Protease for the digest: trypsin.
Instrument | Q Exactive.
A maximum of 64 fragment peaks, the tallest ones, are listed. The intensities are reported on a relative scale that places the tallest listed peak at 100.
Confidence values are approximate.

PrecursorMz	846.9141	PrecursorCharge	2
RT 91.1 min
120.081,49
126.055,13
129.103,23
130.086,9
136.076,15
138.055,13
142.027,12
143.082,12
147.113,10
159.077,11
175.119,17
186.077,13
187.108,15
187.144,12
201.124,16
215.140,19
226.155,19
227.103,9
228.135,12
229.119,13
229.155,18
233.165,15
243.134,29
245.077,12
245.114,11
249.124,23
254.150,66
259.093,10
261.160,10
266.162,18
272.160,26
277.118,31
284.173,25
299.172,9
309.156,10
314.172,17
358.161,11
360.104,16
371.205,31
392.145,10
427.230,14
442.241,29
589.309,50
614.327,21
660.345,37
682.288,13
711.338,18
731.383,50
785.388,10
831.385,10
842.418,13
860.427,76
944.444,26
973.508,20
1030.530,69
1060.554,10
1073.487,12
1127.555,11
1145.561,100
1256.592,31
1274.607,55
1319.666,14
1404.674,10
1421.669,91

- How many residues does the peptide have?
  A total of 16 residues.

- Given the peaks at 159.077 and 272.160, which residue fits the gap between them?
  The peaks are 113.083 apart, matching leucine or isoleucine (L/I) with residue mass 113.084.

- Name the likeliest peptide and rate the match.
  1) GTIFEN[Deamidated]GIEAAFASHK (prob. 99%)

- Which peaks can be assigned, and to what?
  1145.56 y11; 1421.67 y13; 860.43 y8; 1030.53 y10; 254.15 b3-H2O; 1274.61 y12; 589.31 y5; 731.38 y7; 120.08 F immonium; 660.35 y6; 277.12 internal-FE; 371.21 y3; 1256.59 y12-H2O; 442.24 y4; 243.13 internal-IE; 944.44 b9-H2O; 272.16 b3; 284.17 y2; 249.12 internal-FE-CO; 129.10 y1-H2O; 973.51 y9; 215.14 internal-TI; 711.34 y13++; 266.16 y2-H2O; 314.17 internal-IEA; 233.17 internal-IF-CO; 842.42 y8-H2O; 245.08 internal-EN[Deamidated]; 187.14 internal-TI-CO; 143.08 internal-AA; 1127.56 y11-H2O; 159.08 b2; 147.11 y1; 392.15 internal-FEN[Deamidated]; 261.16 internal-IF; 130.09 y1-NH3